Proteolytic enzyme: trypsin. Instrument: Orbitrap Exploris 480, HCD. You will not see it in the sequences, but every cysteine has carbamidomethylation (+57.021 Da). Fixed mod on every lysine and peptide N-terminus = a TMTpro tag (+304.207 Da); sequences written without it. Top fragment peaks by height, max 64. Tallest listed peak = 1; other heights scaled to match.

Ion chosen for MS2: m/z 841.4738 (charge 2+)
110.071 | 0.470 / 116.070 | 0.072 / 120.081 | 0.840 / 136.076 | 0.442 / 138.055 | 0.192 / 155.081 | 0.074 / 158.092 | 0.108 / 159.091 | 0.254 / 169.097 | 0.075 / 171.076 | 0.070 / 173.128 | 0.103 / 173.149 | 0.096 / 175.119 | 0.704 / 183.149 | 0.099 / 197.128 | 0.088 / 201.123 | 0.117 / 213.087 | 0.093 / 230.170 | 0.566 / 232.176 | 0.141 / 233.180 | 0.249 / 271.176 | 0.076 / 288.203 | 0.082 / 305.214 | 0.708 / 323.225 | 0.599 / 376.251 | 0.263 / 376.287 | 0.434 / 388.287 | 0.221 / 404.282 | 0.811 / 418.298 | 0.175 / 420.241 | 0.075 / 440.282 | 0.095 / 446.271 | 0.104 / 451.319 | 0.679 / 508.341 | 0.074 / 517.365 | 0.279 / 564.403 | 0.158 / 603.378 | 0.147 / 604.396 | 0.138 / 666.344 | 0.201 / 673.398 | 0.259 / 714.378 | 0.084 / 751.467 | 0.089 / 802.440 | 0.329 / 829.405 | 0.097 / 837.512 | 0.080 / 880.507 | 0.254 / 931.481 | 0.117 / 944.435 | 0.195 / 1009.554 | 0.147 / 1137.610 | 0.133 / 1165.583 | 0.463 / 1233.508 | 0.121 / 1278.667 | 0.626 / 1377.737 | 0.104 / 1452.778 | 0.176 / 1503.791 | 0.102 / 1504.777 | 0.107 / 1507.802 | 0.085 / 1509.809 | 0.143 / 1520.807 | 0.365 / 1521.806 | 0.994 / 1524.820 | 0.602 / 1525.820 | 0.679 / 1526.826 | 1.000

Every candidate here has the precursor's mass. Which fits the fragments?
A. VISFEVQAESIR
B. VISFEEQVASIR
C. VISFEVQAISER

Candidate B. The b and y ion matches total 11 for A, 15 for B and 10 for C.

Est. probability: 99%
Fragment ions: 175.119 -> y1 +R; 288.203 -> y2 +I; 446.271 -> y4 +AS; 673.398 -> y6 +QV; 802.440 -> y7 +E; 931.481 -> y8 +E; 1165.583 -> y10 +SF; 1278.667 -> y11 +I; 404.282 -> b1 +V; 517.365 -> b2 +I; 604.396 -> b3 +S; 751.467 -> b4 +F; 880.507 -> b5 +E; 1009.554 -> b6 +E; 1137.610 -> b7 +Q; 158.092 -> y1-NH3; 271.176 -> y2-NH3; 376.287 -> a1; 120.081 -> imm. F; 305.214 -> tag ion